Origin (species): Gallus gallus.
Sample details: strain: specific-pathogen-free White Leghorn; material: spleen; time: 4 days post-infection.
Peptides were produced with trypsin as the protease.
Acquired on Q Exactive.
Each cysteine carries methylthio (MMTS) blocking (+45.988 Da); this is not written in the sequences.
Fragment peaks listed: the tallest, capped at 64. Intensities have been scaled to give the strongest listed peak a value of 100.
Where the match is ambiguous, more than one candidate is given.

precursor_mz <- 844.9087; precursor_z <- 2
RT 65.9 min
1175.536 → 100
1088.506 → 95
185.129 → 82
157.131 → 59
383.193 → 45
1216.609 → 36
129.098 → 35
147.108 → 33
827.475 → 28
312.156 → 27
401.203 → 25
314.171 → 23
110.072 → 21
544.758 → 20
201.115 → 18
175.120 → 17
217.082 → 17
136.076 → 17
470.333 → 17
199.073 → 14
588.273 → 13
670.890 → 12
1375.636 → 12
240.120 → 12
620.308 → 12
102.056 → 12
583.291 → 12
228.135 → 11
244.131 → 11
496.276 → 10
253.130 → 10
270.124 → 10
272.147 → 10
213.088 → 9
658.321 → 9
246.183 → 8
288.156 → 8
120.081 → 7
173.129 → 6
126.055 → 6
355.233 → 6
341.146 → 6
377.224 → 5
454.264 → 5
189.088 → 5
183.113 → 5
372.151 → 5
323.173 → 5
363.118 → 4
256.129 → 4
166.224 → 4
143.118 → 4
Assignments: y2 (246.183); y3 (377.224); y5 (620.308); y9 (1088.506); y9^2 (544.758); y10 (1175.536); y10^2 (588.273); b2 (185.129); b3 (314.171); b4 (401.203); b4-18 (383.193); b5-18 (496.276); a2 (157.131); internal ES-28 (189.088); internal ES-18 (199.073); internal PD (213.088); internal ES (217.082); internal SIS (288.156); internal PDQ (341.146); internal DQQ (372.151); imm(E) (102.056)
Possible peptides:
* ALESISPDQQNEMVK	confident, 99%
Monoisotopic mass: 1687.8087 Da
Precursor mass error: -3.5 ppm
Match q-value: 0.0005
Precursor neutral mass: 1687.803 Da
Residues the ladder does not order: A1-L2, P7-Q10, N11-E12, V14-K15